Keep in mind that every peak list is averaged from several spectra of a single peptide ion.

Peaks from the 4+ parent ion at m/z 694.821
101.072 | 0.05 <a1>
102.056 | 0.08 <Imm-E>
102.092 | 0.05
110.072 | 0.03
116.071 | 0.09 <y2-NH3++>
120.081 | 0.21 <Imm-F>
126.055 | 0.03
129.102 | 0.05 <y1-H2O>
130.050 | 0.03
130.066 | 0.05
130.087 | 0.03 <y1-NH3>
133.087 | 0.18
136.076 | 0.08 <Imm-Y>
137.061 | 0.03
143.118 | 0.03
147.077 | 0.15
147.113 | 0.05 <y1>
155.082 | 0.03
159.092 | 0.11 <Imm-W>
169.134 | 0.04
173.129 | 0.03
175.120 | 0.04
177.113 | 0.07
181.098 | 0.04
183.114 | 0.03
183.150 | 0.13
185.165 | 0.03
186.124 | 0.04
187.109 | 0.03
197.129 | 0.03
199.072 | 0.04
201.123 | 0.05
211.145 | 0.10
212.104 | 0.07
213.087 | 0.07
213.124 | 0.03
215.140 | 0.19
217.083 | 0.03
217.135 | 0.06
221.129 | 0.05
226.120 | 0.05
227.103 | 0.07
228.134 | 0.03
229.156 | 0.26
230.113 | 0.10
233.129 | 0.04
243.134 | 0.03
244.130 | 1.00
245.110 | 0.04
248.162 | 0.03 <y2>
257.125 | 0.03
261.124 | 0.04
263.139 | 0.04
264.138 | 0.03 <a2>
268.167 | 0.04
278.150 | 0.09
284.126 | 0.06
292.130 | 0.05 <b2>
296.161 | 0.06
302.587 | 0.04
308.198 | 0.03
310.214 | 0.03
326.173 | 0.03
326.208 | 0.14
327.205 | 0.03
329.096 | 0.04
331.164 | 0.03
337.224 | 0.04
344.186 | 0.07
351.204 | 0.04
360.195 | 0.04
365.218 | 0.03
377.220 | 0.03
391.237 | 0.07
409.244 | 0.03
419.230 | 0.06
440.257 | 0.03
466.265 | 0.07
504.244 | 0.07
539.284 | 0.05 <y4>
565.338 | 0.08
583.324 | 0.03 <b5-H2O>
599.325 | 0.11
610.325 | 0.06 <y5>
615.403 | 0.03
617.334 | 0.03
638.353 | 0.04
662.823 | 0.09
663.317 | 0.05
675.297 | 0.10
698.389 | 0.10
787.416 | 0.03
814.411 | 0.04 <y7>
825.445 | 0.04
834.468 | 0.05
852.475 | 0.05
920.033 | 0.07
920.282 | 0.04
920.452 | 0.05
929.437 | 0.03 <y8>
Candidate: QYPIVSIEDGLDESDWDGFAYQTK (90%)
Modifications: none
Theoretical neutral mass: 2775.2552 Da
Matched intensity: 16%
Cleavages seen: 7 of 23
Protein match: Enolase (eno, P0A6P9)
Position in protein: 283-306
Organism: Escherichia coli
Order not fixed by the main ion series: Q1-Y2, P3-W16, G18-F19, Y21-Q22

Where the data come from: Taxonomy: Escherichia coli. The technique used to fragment the peptides was HCD.